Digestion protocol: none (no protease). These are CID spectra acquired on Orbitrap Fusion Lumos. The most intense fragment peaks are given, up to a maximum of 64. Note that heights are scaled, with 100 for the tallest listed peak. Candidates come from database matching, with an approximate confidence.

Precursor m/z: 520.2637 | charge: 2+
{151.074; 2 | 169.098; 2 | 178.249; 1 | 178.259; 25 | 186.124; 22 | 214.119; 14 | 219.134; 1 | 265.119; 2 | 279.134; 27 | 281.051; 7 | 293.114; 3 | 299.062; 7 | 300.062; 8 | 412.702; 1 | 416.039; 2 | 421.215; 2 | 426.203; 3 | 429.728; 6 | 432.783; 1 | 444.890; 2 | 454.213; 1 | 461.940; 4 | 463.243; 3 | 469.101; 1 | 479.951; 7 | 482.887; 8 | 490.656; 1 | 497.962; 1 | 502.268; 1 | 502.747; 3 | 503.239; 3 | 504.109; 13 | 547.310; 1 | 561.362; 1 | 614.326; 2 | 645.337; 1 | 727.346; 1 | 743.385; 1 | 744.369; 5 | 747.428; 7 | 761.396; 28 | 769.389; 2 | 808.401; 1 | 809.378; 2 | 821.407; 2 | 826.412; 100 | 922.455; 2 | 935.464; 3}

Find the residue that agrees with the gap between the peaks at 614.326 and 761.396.
Subtraction gives 147.070, which matches the residue mass of phenylalanine (F) (147.068).

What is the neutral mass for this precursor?
1038.513 Da, the result of (m/z minus 1.00728) times 2.

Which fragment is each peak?
- a(2), 186.124
- b(2), 214.119
- y(2), 279.134
- b(8)-NH3^2+, 421.215
- y(3), 426.203
- b(8)^2+, 429.728
- y(8)^2+, 463.243
- b(6), 614.326
- b(7)-H2O, 743.385
- b(7)-NH3, 744.369
- b(7), 761.396
- y(6), 769.389
- y(7)-H2O, 808.401
- y(7)-NH3, 809.378
- y(7), 826.412

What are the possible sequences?
* NVGKTNFPY - high, 99%

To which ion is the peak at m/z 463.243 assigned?
Peak at m/z 463.243, assigned y(8)^2+: the last 8 residues (VGKTNFPY), charge 2+.

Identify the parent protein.
Collagen alpha-3(VI) chain (COL6A3, P12111), residues 649 to 657.

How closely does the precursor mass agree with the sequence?
We calculate m/z 520.2640, so the error is -0.6 ppm.